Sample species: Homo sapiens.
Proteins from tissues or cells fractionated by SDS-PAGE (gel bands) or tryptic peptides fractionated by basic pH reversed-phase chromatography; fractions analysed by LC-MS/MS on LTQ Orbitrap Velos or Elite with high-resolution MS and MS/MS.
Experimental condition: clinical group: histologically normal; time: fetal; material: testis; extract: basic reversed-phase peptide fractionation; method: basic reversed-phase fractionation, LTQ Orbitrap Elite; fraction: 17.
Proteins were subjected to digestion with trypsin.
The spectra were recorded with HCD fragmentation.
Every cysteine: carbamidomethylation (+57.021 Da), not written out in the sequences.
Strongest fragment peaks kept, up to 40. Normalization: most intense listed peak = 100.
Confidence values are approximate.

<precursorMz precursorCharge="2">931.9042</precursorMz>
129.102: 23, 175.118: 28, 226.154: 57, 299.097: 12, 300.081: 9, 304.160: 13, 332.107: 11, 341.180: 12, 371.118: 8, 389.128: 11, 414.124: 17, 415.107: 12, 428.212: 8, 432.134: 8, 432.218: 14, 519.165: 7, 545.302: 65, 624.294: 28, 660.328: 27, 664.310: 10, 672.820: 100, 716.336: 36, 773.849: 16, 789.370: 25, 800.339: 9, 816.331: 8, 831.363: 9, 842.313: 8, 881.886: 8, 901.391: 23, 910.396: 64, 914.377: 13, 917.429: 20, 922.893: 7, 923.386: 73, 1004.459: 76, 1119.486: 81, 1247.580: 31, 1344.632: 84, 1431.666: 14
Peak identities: y1 175.118; int PK 226.154; b3-H2O 299.097; y2 304.160; int TDD 332.107; int PKD 341.180; b4-H2O 414.124; int DSPK 428.212; b4 432.134; y3 432.218; b5 519.165; y4 545.302; y10 2+ 624.294; y5 660.328; y11-NH3 2+ 664.310; y11 2+ 672.820; y12 2+ 716.336; y13 2+ 773.849; y6 789.370; y14 2+ 831.363; b8-NH3 842.313; y15 2+ 881.886; y7 917.429; parent-H2O 2+ 922.893; parent-NH3 2+ 923.386; y8 1004.459; y9 1119.486; y10 1247.580; y11 1344.632; y12 1431.666
Peptide: [Carbamyl]-GTDDSPKDSQEDLQER, 99%
Formula: C72H115N23O35; Precursor error: +0.7 ppm; Share of listed intensity explained: 83%; Bonds covered: 15 of 15; Order taken from the database: none